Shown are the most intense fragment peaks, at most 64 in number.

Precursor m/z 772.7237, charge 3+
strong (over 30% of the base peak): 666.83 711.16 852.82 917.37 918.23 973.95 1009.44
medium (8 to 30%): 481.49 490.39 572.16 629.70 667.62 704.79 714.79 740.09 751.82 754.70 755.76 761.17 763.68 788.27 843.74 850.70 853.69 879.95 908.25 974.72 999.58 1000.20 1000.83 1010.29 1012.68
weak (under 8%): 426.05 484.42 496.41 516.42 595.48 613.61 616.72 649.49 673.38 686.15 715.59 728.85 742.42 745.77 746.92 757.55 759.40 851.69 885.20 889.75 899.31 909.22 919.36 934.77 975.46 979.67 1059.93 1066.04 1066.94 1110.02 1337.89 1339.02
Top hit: VSIALEEM(ox)GLDYEPHTINIR (high, 99%)
Modified residues: oxidation on M8; Monoisotopic mass: 2315.1467 Da; Matched intensity: 50%; Bond coverage: 11 of 19; Precursor neutral mass: 2315.149 Da; Residues whose order the peaks leave open: D11-Y12, E13-R20
Matched peaks:
484.42 b5
490.39 y8^2
629.70 y10^2
686.15 y11^2
711.16 y18^3
714.79 y12^2
740.09 y19^3
742.42 b7
788.27 y13^2
850.70 y7 or b15^2
852.82 y14^2
917.37 y15^2
973.95 y16^2
979.67 y8
1000.20 y17-H2O^2
1009.44 y17^2

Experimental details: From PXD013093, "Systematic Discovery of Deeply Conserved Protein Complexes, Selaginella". The sample is from Selaginella moellendorffii. Recorded for this sample: run type: fraction series; material: green tissue; extract: native protein extract, size exclusion chromatography; fraction: SEC fraction 06. Protease for the digest: trypsin. What were the spectra measured on? Orbitrap Fusion Lumos. Fragment tolerance: 0.5 m/z.